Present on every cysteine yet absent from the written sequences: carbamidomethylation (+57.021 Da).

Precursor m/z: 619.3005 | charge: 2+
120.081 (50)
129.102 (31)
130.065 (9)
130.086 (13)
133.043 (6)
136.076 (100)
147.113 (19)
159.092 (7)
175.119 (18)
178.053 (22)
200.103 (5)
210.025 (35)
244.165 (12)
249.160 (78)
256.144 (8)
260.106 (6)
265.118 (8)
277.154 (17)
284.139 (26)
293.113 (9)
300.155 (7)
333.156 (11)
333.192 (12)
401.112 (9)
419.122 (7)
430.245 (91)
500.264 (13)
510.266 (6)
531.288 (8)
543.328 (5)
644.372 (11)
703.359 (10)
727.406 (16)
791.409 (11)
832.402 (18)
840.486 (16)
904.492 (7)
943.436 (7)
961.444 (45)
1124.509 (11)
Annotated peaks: y1-H2O at 129.102, y1-NH3 at 130.086, imm. C(cam) at 133.043, imm. Y at 136.076, y1 at 147.113, imm. W at 159.092, a2 at 249.160, internal PW-CO at 256.144, internal YE-CO at 265.118, b2 at 277.154, internal PW at 284.139, internal YE at 293.113, y2 at 333.192, internal EEC-H2O at 401.112, internal EEC at 419.122, y3 at 430.245, y4 at 543.328, y5 at 703.359, y6 at 832.402, y7-H2O at 943.436, y7 at 961.444, y8 at 1124.509
Top candidate: LYEECIPWK
Reliability: 0.99
Close rivals: none close
Mods: only the fixed ones
Monoisotopic mass: 1236.5849 Da
Mass error: +1.3 ppm
Matched intensity: 67%
Bonds covered: 8 of 8
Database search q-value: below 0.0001
Protein: Sperm-egg fusion protein Juno (IZUMO1R, A6ND01)
Position in protein: 43-51
Protein's organism: Homo sapiens
Observed mass: 1236.586 Da

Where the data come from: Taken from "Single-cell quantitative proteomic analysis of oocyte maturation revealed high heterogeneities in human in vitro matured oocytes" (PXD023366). Organism(s): Homo sapiens. Conditions of this sample: material: oocyte (single cell); time: metaphase II; treatment: in vitro maturation. The sample was digested using trypsin. Which instrument and fragmentation? Q Exactive HF and HCD.